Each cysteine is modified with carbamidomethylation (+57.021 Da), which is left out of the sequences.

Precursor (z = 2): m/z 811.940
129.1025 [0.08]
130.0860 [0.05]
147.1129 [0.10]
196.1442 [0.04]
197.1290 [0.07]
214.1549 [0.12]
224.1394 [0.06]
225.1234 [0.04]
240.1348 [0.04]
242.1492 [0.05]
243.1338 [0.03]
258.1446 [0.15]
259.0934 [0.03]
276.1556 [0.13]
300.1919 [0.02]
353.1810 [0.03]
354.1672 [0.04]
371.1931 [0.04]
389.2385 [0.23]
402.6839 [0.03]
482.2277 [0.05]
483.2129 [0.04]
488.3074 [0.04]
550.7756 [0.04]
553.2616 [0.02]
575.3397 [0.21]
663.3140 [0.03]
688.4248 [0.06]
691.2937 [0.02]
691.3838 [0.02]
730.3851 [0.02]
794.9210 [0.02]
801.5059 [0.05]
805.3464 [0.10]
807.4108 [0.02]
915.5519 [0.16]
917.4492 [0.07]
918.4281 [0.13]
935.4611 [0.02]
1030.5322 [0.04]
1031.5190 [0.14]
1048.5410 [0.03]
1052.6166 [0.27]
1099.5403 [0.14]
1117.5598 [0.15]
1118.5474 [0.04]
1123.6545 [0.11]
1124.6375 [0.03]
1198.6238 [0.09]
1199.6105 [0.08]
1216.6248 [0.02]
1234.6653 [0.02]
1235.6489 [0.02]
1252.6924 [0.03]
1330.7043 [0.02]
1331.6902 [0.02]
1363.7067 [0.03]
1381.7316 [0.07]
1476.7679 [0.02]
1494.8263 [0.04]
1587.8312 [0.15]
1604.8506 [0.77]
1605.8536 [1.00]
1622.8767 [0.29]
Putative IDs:
  QLEEAHNLISVLEK | confident, 99%
Modifications: none
Elemental formula: C71H119N19O24
Explained intensity: 57%
Bonds covered: 13 of 13
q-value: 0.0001
Protein: Merozoite surface protein 1 (MSP1, Q8I0U8)
Protein's organism: Plasmodium falciparum
Order not fixed by the main ion series: none
Explained peaks:
129.1025 [0.08] <y1-H2O>
130.0860 [0.05] <y1-NH3>
147.1129 [0.10] <y1>
196.1442 [0.04] <?>
197.1290 [0.07] <?>
214.1549 [0.12] <a2>
224.1394 [0.06] <b2-H2O>
225.1234 [0.04] <b2-NH3>
240.1348 [0.04] <?>
242.1492 [0.05] <b2>
243.1338 [0.03] <int(LE)>
258.1446 [0.15] <y2-H2O>
259.0934 [0.03] <int(EE)>
276.1556 [0.13] <y2>
300.1919 [0.02] <int(ISV)>
353.1810 [0.03] <b3-H2O>
354.1672 [0.04] <b3-NH3>
371.1931 [0.04] <b3>
389.2385 [0.23] <y3>
402.6839 [0.03] <b7-H2O++>
482.2277 [0.05] <b4-H2O>
483.2129 [0.04] <b4-NH3>
488.3074 [0.04] <y4>
550.7756 [0.04] <?>
553.2616 [0.02] <b5-H2O>
575.3397 [0.21] <y5>
663.3140 [0.03] <?>
688.4248 [0.06] <y6>
691.2937 [0.02] <?>
691.3838 [0.02] <?>
730.3851 [0.02] <?>
794.9210 [0.02] <?>
801.5059 [0.05] <y7>
805.3464 [0.10] <b7-NH3>
807.4108 [0.02] <?>
915.5519 [0.16] <y8>
917.4492 [0.07] <b8-H2O>
918.4281 [0.13] <b8-NH3>
935.4611 [0.02] <b8>
1030.5322 [0.04] <b9-H2O>
1031.5190 [0.14] <b9-NH3>
1048.5410 [0.03] <b9>
1052.6166 [0.27] <y9>
1099.5403 [0.14] <?>
1117.5598 [0.15] <b10-H2O>
1118.5474 [0.04] <b10-NH3>
1123.6545 [0.11] <y10>
1124.6375 [0.03] <?>
1198.6238 [0.09] <?>
1199.6105 [0.08] <?>
1216.6248 [0.02] <b11-H2O>
1234.6653 [0.02] <?>
1235.6489 [0.02] <?>
1252.6924 [0.03] <y11>
1330.7043 [0.02] <b12-NH3>
1331.6902 [0.02] <?>
1363.7067 [0.03] <?>
1381.7316 [0.07] <y12>
1476.7679 [0.02] <b13>
1494.8263 [0.04] <y13>
1587.8312 [0.15] <?>
1604.8506 [0.77] <?>
1605.8536 [1.00] <?>
1622.8767 [0.29] <precursor>

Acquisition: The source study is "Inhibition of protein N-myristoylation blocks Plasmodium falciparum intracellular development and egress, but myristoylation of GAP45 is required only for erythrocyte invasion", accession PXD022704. Species: Plasmodium falciparum 3D7. Saponin-lysed parasites; YnMyr-labelled proteins clicked to AzTB biotin, neutravidin-enriched, reduced, alkylated, on-bead trypsin digested, StageTip desalted; nanoLC C18 50 cm, Q Exactive DDA HCD, label-free quantification. Recorded for this sample: strain: 3D7; material: schizont-stage parasites (saponin-lysed infected erythrocytes); treatment: vehicle (DMSO); time: 11 hours labelling, 34 to 45 hours post-invasion; medium: RPMI 1640 with Albumax II; extract: YnMyr-labelled proteins, neutravidin enriched. Digested with trypsin. Instrument for these spectra: Q Exactive.